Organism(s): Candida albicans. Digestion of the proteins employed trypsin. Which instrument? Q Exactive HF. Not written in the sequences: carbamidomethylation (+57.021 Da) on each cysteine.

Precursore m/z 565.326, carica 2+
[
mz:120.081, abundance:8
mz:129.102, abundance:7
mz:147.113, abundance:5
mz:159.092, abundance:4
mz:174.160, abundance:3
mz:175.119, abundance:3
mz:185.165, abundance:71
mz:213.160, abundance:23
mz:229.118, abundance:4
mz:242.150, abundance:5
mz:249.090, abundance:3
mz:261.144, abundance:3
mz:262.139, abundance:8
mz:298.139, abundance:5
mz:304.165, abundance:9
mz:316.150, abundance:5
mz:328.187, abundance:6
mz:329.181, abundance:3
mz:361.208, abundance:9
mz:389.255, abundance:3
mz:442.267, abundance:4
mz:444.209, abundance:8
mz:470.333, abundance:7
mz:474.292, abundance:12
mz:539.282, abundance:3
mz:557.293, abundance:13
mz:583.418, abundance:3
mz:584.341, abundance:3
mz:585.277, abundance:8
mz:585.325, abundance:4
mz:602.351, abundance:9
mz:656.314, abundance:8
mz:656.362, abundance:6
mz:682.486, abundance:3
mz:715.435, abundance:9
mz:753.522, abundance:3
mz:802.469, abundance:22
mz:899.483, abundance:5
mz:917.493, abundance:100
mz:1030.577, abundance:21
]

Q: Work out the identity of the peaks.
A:
y1-H2O: 129.10
y1: 147.11
a2: 185.17
b2: 213.16
int LD: 229.12
int LQ: 242.15
y2: 262.14
int LDS-H2O: 298.14
int LDS: 316.15
b3: 328.19
int SLQ: 329.18
y3: 361.21
int SLQL: 442.27
int DSLQ: 444.21
y4: 474.29
y5-H2O: 584.34
y5-NH3: 585.33
y5: 602.35
b6: 656.36
y6: 715.44
y7: 802.47
y8-H2O: 899.48
y8: 917.49
y9: 1030.58

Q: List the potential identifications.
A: VLDSLQLVDK [high, 99%]

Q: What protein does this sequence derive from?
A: Thioredoxin peroxidase (PRX1, Q5A5A0), residues 184 to 193.

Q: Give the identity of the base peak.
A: m/z 917.493 is due to y8, that is, the last 8 residues (DSLQLVDK), charge 1+.

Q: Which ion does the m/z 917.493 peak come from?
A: At m/z 917.493 the ion is y8, which denotes the last 8 residues (DSLQLVDK), charge 1+.

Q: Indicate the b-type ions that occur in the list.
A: b2, b3 and b6.